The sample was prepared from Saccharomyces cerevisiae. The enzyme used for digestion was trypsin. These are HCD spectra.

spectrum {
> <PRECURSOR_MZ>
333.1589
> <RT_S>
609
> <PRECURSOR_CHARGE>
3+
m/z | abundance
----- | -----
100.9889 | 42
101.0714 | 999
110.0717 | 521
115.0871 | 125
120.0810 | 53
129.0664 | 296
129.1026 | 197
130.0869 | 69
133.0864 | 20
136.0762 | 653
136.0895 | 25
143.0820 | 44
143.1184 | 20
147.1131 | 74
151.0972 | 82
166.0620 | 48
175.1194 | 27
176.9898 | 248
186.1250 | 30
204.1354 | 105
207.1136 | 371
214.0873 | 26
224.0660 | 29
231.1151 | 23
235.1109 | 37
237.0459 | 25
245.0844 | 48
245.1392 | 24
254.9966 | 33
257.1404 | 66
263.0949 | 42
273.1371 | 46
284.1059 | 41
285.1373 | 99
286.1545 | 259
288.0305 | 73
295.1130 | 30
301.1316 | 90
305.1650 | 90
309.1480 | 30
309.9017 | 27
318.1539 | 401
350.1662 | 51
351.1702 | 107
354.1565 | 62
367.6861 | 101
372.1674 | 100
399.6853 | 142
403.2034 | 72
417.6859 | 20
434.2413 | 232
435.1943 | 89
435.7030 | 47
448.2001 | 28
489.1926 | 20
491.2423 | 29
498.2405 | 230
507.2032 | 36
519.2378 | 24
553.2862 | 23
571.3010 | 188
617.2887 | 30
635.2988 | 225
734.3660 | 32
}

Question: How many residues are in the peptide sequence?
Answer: Peptide length = 9 residues.

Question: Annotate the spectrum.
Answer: y1 +K at 147.1131, y2 +G at 204.1354, y3 +M(+15.99) at 351.1702, y4 +F at 498.2405, y5 +H at 635.2988, y5++ at 318.1539, y6++ +Y at 399.6853, b2 +GA at 129.0664, y1-H2O at 129.1026, y1-NH3 at 130.0869, y2-H2O at 186.1250, y4-CH4SO at 434.2413, y5-CH4SO at 571.3010, y5-CH4SO++ at 286.1545, y6-CH4SO at 734.3660, y6-CH4SO++ at 367.6861, a2 at 101.0714, int AA-CO at 115.0871, int AA at 143.0820, int AY-CO at 207.1136, int AY at 235.1109, int HF-CO at 257.1404, int YH-CO at 273.1371, int HF at 285.1373, int FM(+15.99) at 295.1130, int YH at 301.1316, int AYH at 372.1674, int YHF at 448.2001, int HFM(+15.99)G at 489.1926, int AYHF at 519.2378, immonium H at 110.0717, immonium F at 120.0810, immonium Y at 136.0762

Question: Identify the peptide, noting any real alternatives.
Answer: GAAYHFM(+15.99)GK [high]

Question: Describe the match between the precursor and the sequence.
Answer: Theoretical m/z 333.1569; mass error +6.1 ppm.